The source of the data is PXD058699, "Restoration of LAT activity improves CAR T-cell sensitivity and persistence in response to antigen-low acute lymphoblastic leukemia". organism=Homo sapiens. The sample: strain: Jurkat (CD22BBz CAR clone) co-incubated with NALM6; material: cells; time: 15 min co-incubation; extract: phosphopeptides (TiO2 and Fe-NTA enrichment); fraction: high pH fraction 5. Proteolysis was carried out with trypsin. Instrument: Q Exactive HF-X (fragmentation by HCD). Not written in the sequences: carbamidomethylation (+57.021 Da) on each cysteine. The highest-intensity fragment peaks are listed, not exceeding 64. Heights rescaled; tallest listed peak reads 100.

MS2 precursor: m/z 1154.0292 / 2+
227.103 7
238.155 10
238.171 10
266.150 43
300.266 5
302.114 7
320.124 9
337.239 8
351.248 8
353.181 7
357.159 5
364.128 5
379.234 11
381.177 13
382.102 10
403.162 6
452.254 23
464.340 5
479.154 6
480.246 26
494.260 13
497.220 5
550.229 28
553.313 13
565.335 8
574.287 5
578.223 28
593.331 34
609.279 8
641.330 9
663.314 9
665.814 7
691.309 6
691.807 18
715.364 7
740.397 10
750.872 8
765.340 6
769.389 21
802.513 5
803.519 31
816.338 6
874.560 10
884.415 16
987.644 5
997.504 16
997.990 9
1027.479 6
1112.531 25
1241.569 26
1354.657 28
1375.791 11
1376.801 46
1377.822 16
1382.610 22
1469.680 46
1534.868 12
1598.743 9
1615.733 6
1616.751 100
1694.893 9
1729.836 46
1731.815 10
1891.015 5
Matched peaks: 238.171: y2, 337.239: y3, 553.313: y5, 769.389: y7, 884.415: y8, 997.504: y9, 1112.531: y10, 1241.569: y11, 1354.657: y12, 1469.680: y13, 1616.751: y14, 1729.836: y15, 382.102: b3, 479.154: b4, 578.223: b5, 691.309: b6, 1598.743: y14-H2O, 997.990: y18-H3PO4^2, 381.177: b4-H3PO4, 480.246: b5-H3PO4, 593.331: b6-H3PO4, 740.397: b7-H3PO4, 550.229: a5, 663.314: a6, 364.128: internal-S(ph)PV
Match: VDS(ph)PVIFDLEDLDSETDVSK(+4) (99%)
Molecular formula: C96H148[2H]4N21O42P; Precursor mass error: +2.0 ppm; Explained intensity: 55%; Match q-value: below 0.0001; From protein: C-myc promoter-binding protein (DENND4A, Q7Z401); Residues: 1115-1134; Taxon: Homo sapiens; Neutral mass: 2306.044 Da; Order taken from the database: V1-S3, S14-E15, T16-D17, S19-K20